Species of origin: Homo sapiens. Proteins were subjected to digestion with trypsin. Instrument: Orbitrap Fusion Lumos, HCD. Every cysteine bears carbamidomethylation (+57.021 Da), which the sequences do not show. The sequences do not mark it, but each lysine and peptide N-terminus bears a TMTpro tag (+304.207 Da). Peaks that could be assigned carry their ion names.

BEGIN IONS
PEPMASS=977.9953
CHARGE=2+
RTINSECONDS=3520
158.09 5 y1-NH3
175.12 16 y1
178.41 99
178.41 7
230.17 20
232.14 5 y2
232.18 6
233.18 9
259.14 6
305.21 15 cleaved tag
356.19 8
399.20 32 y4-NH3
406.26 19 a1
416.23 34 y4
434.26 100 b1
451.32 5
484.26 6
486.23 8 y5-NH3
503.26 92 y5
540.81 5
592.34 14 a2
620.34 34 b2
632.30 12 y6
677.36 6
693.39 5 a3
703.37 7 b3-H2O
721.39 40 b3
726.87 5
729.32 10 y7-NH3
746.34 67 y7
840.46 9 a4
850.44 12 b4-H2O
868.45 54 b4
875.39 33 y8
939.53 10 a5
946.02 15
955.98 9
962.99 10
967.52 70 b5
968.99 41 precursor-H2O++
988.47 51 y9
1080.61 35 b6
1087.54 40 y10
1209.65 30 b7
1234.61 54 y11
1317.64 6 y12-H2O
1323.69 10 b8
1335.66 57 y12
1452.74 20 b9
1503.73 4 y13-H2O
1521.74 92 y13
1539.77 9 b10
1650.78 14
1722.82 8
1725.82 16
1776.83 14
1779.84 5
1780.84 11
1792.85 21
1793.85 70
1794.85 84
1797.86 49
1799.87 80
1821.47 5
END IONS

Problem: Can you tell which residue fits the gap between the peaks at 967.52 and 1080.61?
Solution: Observed 113.09, residue mass 113.08, matched to leucine or isoleucine (L/I).

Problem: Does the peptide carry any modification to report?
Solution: No, none.

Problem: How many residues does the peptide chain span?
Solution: Peptide length = 14 residues.

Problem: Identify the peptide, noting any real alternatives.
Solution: EWTFVIENESPSGR - almost certain, 99%

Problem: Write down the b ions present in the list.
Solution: b1, b2, b3, b4, b5, b6, b7, b8, b9 and b10.